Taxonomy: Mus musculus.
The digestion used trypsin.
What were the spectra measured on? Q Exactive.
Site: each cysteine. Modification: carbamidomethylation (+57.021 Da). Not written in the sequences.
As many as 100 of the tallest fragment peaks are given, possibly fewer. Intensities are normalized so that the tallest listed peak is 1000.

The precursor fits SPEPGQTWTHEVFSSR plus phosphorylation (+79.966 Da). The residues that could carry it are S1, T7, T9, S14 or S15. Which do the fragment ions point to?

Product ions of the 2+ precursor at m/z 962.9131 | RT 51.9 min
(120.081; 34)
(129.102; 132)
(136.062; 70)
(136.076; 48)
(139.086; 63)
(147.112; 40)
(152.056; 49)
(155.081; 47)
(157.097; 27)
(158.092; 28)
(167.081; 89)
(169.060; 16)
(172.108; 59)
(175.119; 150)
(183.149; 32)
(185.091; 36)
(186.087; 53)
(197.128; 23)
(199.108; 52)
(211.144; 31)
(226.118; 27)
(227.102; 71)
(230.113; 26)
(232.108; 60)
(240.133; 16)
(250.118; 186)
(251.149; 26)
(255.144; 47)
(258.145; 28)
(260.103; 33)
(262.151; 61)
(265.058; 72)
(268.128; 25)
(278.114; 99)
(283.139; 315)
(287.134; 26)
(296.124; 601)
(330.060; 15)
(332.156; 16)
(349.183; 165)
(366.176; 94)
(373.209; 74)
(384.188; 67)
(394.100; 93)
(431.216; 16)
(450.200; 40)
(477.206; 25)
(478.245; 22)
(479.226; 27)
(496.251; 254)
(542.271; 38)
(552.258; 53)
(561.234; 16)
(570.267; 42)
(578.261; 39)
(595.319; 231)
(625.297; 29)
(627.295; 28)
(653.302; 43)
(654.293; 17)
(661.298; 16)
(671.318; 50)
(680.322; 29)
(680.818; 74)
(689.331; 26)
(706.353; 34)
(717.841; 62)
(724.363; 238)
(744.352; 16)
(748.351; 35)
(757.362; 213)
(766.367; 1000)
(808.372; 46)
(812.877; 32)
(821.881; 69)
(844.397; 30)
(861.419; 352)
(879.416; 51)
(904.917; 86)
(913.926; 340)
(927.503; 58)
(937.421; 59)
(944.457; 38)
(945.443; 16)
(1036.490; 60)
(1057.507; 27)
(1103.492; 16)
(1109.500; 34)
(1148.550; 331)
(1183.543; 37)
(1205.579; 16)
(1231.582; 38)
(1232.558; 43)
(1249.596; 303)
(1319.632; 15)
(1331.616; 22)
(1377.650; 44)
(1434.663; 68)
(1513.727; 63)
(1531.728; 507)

With the modification at S1, the peptide reads S(+79.97)PEPGQTWTHEVFSSR. There is a fit between y13^2 at 766.367, y10 at 1249.596 and y13 at 1531.728 and S1, and none between y13^2 at 766.367, y10 at 1249.596 and y13 at 1531.728 and T7. Fits S1, not T9: y13^2 at 766.367, y9 at 1148.550 and y13 at 1531.728. Take y13^2 at 766.367, y7 at 861.419 and y13 at 1531.728: this evidence fits S1 and not S14.

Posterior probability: 0.99
Fragment assignments:
m/z 175.119: y1
m/z 262.151: y2
m/z 349.183: y3
m/z 496.251: y4
m/z 595.319: y5
m/z 724.363: y6
m/z 861.419: y7
m/z 1148.550: y9
m/z 1249.596: y10
m/z 625.297: y10^2
m/z 1377.650: y11
m/z 689.331: y11^2
m/z 1434.663: y12
m/z 717.841: y12^2
m/z 1531.728: y13
m/z 766.367: y13^2
m/z 879.416: y15^2
m/z 265.058: b2
m/z 394.100: b3
m/z 158.092: y1-NH3
m/z 332.156: y3-NH3
m/z 478.245: y4-H2O
m/z 479.226: y4-NH3
m/z 706.353: y6-H2O
m/z 844.397: y7-NH3
m/z 944.457: y8-H2O
m/z 945.443: y8-NH3
m/z 1231.582: y10-H2O
m/z 1232.558: y10-NH3
m/z 680.322: y11-H2O^2
m/z 680.818: y11-NH3^2
m/z 1513.727: y13-H2O
m/z 757.362: y13-H2O^2
m/z 821.881: y14-H2O^2
m/z 167.081: b2-H3PO4
m/z 296.124: b3-H3PO4
m/z 450.200: b5-H3PO4
m/z 578.261: b6-H3PO4
m/z 1103.492: b10-H3PO4
m/z 913.926: precursor-H3PO4^2
m/z 155.081: internal PG
m/z 186.087: internal GQ
m/z 199.108: internal PE-CO
m/z 227.102: internal PE
m/z 230.113: internal QT
m/z 283.139: internal PGQ
m/z 287.134: internal GQT
m/z 366.176: internal HEV
m/z 384.188: internal PGQT
m/z 570.267: internal PGQTW
m/z 671.318: internal PGQTWT
m/z 120.081: F immonium